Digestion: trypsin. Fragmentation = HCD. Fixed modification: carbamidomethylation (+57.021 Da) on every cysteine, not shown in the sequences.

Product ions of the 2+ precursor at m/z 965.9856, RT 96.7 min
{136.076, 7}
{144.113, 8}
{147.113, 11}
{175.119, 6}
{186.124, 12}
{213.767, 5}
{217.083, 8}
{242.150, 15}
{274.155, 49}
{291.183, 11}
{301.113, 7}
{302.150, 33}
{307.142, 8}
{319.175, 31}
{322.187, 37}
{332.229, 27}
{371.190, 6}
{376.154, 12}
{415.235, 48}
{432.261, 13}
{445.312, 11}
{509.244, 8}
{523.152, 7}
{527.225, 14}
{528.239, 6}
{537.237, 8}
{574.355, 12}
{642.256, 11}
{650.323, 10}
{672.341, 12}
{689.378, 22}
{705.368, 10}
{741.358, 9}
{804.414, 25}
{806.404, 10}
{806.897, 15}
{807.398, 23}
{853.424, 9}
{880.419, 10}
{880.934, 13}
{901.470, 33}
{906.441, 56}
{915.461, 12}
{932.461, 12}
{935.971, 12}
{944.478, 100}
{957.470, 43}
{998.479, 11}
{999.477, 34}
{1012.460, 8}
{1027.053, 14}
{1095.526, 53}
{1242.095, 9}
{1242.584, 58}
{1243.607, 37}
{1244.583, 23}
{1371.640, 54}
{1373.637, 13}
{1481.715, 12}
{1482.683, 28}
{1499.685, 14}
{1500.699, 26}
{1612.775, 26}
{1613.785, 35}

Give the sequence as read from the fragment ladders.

The precursor at m/z 965.9856 with charge 2+ has a neutral mass of 1929.957 Da.

y ladder, starting at 19.018 for water plus a proton, read from the C-terminus:
y1 147.113: +128.095 = K
y3 332.229: +185.116 = tentatively G + K, order unknown
y4 445.312: +113.083 = L/I
y5 574.355: +129.043 = E
y6 689.378: +115.023 = D
y7 804.414: +115.036 = D
y8 932.461: +128.047 = Q
y9 1095.526: +163.065 = Y
y11 1371.640: +276.114 = tentatively E + F, order unknown
y12 1499.685: +128.045 = Q
y13 1612.775: +113.090 = L/I
Delta mass, final y ion to intact peptide (MH+): 318.19 = an unread stretch

Stepping through the b ions from the N-terminus, beginning from a proton (1.007):
b? 319.175: +318.168 = an unread stretch
b? 432.261: +113.086 = L/I
b? 999.477: +567.216 = an unread stretch

So far the sequence reads (318.168 Da)LQ(276.114 Da)YQDDEL(185.116 Da)K, with masses in place of the unread parts. Mass does not tell L from I, so L stands for either.

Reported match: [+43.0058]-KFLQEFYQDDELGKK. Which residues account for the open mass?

Gap 318.168 -> [+43.0058]-KF (318.169)
Gap 276.114 -> EF (276.111)
Gap 185.116 -> GK (185.116)
The peptide's calculated mass is 1929.947 Da.

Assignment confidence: 0.99
Annotation: 136.076 [immonium Y]; 144.113 [a(1)]; 147.113 [y(1)]; 186.124 [int(GK)]; 242.150 [int(LQ)]; 291.183 [a(2)]; 302.150 [b(2)-NH3]; 319.175 [b(2)]; 332.229 [y(3)]; 371.190 [int(LQE)]; 415.235 [b(3)-NH3]; 432.261 [b(3)]; 445.312 [y(4)]; 574.355 [y(5)]; 672.341 [b(5)-NH3]; 689.378 [y(6)]; 741.358 [y(12)-H2O++]; 804.414 [y(7)]; 806.897 [y(13)++]; 807.398 [y(13)++ isotope]; 880.419 [y(14)++]; 932.461 [y(8)]; 957.470 [parent-NH3++]; 999.477 [b(7)]; 1095.526 [y(9)]; 1242.584 [b(9)]; 1371.640 [y(11)]; 1481.715 [y(12)-H2O]; 1482.683 [y(12)-NH3]; 1499.685 [y(12)]; 1612.775 [y(13)]; 1613.785 [y(13) isotope]